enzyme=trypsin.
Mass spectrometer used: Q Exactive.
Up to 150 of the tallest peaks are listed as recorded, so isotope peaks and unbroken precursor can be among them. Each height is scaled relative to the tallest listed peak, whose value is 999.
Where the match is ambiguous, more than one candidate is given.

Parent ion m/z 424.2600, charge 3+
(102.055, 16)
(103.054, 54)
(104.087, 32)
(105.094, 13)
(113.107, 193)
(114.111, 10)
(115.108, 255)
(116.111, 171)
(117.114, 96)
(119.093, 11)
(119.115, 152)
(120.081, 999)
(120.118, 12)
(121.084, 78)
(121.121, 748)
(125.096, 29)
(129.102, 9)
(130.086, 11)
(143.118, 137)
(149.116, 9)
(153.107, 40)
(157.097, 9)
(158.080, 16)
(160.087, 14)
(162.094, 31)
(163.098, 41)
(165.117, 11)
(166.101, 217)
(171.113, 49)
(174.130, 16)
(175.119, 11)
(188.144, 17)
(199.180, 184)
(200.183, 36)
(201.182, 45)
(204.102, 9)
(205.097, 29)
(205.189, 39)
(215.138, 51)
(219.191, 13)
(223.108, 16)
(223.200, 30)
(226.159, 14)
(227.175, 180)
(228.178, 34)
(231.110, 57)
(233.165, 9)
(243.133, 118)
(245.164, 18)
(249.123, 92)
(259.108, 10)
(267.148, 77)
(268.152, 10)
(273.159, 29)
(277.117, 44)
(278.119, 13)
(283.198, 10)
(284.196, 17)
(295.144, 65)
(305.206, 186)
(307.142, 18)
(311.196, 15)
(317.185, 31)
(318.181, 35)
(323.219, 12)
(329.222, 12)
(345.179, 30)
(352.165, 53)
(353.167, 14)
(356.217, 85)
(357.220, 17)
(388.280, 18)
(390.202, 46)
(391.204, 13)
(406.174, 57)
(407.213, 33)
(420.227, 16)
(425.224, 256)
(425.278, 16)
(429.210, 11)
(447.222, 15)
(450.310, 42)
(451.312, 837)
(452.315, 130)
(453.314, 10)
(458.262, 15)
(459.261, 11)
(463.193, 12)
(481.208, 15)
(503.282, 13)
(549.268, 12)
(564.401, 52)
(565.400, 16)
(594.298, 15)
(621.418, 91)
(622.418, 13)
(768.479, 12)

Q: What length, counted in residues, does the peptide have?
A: Its length is 8 residues.

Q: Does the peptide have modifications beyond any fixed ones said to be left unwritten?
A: Yes (an iTRAQ 8-plex tag on K8).

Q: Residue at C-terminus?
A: Lysine, K.

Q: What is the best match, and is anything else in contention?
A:
#1 ILEFFGLK[iTRAQ8plex], very strong, 99%

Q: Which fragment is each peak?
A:
y(1) +K[iTRAQ8plex] 451.312
y(1)(2+) 226.159
y(2) +L 564.401
y(3) +G 621.418
y(4) +F 768.479
b(2) +IL 227.175
b(3) +E 356.217
b(4) +F 503.282
a(2) 199.180
int FGL 318.181
int FFG 352.165
imm E 102.055
reporter ion 113.107
reporter ion 114.111
reporter ion 115.108
reporter ion 116.111
reporter ion 117.114
reporter ion 119.115
reporter ion 120.118
reporter ion 121.121
a(2) iso1 200.183
b(2) iso1 228.178
int FFG iso1 353.167
b(3) iso1 357.220
y(1) iso1 452.315
y(1) iso2 453.314
y(2) iso1 565.400
y(3) iso1 622.418

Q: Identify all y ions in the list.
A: y1, y2, y3 and y4.